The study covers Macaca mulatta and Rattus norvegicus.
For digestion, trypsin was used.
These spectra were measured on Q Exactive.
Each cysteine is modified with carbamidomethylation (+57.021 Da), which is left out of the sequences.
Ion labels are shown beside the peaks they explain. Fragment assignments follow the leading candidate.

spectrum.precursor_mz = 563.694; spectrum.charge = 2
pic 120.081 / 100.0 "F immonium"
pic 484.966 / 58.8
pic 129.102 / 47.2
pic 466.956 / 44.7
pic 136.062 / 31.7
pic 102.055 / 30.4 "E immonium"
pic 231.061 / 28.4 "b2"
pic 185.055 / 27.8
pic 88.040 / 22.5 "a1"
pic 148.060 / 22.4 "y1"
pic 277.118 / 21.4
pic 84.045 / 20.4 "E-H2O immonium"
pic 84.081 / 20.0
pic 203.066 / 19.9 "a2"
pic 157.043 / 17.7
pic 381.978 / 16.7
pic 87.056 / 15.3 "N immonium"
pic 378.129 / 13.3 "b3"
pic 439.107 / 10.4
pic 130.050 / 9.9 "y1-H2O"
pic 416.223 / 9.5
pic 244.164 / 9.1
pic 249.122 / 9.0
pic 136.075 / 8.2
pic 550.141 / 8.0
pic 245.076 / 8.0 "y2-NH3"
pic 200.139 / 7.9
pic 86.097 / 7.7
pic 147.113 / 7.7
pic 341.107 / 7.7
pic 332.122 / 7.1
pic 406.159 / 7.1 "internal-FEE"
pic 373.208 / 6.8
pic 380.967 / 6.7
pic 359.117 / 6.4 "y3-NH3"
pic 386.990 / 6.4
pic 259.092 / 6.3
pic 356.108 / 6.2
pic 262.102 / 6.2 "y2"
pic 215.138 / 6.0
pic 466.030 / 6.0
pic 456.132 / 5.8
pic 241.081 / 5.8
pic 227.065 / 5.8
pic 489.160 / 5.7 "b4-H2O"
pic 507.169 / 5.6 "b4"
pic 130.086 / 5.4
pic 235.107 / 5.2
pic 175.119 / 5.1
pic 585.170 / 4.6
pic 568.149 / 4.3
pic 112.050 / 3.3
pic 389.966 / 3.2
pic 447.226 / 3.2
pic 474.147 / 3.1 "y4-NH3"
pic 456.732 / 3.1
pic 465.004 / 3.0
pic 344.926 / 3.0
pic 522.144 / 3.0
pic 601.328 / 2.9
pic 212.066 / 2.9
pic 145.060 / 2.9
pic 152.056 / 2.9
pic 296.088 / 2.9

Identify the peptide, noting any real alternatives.
DDFEEDNNE
Certainty: high, 98%
Alternatives: none

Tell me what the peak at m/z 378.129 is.
At m/z 378.129 the ion is b3, which denotes the first 3 residues (DDF), charge 1+.